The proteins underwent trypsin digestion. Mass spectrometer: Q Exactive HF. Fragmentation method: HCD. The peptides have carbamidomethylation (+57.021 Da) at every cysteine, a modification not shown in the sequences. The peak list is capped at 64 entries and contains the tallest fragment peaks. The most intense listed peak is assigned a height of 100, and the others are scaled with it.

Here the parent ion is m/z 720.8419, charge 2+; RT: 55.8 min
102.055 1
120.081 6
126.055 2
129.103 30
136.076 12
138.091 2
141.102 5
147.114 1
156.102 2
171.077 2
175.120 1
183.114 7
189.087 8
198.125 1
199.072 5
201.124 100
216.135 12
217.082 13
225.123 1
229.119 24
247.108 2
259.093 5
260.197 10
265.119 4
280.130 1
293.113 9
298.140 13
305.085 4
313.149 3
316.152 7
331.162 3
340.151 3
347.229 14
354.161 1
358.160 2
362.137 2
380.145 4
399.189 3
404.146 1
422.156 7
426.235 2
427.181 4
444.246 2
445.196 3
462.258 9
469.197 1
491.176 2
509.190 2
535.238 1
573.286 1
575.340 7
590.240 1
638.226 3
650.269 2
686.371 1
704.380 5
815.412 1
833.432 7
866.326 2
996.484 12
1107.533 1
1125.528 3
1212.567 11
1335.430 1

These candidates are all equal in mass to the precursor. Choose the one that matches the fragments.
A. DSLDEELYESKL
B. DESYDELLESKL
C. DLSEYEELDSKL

(C)

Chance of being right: 0.99
Interpreted peaks: y2 260.197, y3 347.229, y4 462.258, y5 575.340, y6 704.380, y7 833.432, y8 996.484, y9 1125.528, y10 1212.567, b2 229.119, b3 316.152, b4 445.196, b7 866.326, y4-H2O 444.246, y6-H2O 686.371, y7-H2O 815.412, y9-H2O 1107.533, b3-H2O 298.140, b4-H2O 427.181, b5-H2O 590.240, a2 201.124, int. SE-CO 189.087, int. SK-H2O 198.125, int. SE-H2O 199.072, int. SK 216.135, int. SE 217.082, int. EE 259.093, int. EY-CO 265.119, int. EY 293.113, int. DSK-H2O 313.149, int. DSK 331.162, int. ELD-H2O 340.151, int. ELD 358.160, int. SEY-H2O 362.137, int. SEY 380.145, int. EYE-H2O 404.146, int. EYE 422.156, int. SEYE 509.190, int. YEEL 535.238, imm(E) 102.055, imm(Y) 136.076